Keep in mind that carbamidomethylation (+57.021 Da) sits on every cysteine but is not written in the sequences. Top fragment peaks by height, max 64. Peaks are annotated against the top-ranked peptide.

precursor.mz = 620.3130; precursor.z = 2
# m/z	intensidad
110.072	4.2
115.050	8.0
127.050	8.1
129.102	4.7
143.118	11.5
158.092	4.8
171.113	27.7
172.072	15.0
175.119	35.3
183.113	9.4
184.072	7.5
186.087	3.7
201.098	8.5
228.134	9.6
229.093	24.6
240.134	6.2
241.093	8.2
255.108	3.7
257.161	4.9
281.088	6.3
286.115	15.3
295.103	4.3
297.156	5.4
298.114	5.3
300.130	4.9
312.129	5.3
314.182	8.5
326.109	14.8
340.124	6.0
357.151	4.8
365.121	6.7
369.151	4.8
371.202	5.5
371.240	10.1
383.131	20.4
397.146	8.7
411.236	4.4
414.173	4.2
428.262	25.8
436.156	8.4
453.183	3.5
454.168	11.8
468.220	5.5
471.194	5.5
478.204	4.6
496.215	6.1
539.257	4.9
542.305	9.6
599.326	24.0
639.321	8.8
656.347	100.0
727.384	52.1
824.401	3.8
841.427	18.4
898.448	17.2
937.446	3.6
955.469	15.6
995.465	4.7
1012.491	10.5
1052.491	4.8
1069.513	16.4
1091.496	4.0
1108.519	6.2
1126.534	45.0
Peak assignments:
mz,ion
175.12,y1
371.24,y3
428.26,y4
542.31,y5
599.33,y6
656.35,y7
727.38,y8
841.43,y9
898.45,y10
955.47,y11
1012.49,y12
1069.51,y13
1126.53,y14
171.11,b2
228.13,b3
158.09,y1-17
257.16,y2-17
411.24,y4-17
639.32,y7-17
824.40,y9-17
995.47,y12-17
1052.49,y13-17
496.22,b7-17
143.12,a2
115.05,int(GG)
172.07,int(GN)
186.09,int(NA)
229.09,int(GGN)
286.12,int(GGGN)
300.13,int(GGNA)
Call: IGGGGGNAGGNGPVR
How sure: confident
Modifications: none; Theoretical neutral mass: 1238.6116 Da; Share of listed intensity explained: 70%; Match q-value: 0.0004; Precursor neutral mass: 1238.611 Da; Residues whose order the peaks leave open: P13-V14

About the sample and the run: Organisms in this study: Spodoptera frugiperda and Trichoplusia ni. Recorded for this sample: strain: Sf21; material: cells; extract: tryptic peptides, high pH reversed-phase prefractionated; method: MaxQuant Andromeda peak list, HCD FTMS. The peptides result from digestion with trypsin. The peak lists were processed by MaxQuant, which moves fragments of known charge to their 1+ m/z.